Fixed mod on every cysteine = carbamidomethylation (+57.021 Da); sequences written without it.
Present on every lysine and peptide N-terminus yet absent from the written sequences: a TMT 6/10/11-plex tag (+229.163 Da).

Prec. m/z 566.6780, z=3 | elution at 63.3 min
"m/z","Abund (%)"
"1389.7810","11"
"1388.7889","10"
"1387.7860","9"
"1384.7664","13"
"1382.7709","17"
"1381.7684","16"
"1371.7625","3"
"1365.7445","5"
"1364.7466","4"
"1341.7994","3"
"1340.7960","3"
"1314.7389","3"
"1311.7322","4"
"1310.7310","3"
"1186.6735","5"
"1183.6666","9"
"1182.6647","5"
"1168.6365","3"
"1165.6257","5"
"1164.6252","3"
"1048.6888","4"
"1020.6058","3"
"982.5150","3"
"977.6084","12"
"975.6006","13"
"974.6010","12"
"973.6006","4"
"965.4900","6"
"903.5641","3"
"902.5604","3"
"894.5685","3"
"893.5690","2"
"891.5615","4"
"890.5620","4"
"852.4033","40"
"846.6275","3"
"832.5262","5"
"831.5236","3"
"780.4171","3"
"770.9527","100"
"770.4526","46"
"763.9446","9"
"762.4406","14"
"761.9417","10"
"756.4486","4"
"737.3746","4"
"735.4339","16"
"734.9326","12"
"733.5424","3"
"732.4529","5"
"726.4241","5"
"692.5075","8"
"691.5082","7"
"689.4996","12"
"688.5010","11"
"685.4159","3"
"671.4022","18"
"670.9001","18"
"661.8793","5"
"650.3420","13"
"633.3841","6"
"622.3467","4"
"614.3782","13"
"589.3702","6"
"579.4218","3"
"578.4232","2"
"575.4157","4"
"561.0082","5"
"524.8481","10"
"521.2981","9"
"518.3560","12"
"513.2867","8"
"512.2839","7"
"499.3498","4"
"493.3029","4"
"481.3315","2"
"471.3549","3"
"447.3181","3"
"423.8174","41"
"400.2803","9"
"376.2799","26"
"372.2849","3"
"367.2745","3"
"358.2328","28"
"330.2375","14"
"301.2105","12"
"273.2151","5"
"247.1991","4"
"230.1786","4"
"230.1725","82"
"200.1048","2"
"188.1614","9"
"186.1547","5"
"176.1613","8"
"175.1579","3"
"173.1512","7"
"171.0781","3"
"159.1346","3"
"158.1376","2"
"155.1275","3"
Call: QYESDLKK - confident, 99%
Modifications: only the fixed ones
Formula: C68[13C]12H131N14[15N]3O22
Share of listed intensity explained: 37%
Backbone bonds with an ion: 7 of 7
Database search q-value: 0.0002
From protein: Putative signal transduction protein with CBS domains (Dhaf_1032, B8FZL8)
Taxon: Desulfitobacterium hafniense
Residues the ladder does not order: none
Identified fragments: 376.2799: y1, 733.5424: y2, 367.2745: y2++, 846.6275: y3, 423.8174: y3++, 481.3315: y4++, 1048.6888: y5, 524.8481: y5++, 589.3702: y6++, 1340.7960: y7, 670.9001: y7++, 358.2328: b1, 521.2981: b2, 650.3420: b3, 737.3746: b4, 852.4033: b5, 965.4900: b6, 661.8793: b7++, 330.2375: a1, 493.3029: a2, 622.3467: a3, 561.0082: precursor-NH3+++, 230.1725: whole tag, 671.4022: y7++ iso1, 1341.7994: y7 iso1
Probably co-isolated: AVVDAAK/2 at m/z 566.37, with 400.2803: b2, 447.3181: y2, 499.3498: b3, 518.3560: y3, 614.3782: b4, 633.3841: y4, 685.4159: b5, 732.4529: y5, 756.4486: b6, 831.5236: y6

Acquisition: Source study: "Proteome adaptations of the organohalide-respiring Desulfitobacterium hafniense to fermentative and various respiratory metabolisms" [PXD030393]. The material is from Desulfitobacterium hafniense DCB-2. Sample details: strain: DCB-2; material: cells; extract: OFF-Gel peptide fraction; fraction: 07. Peptides were generated by digestion with trypsin. Precursors were fragmented using HCD; instrument: Orbitrap Fusion Lumos.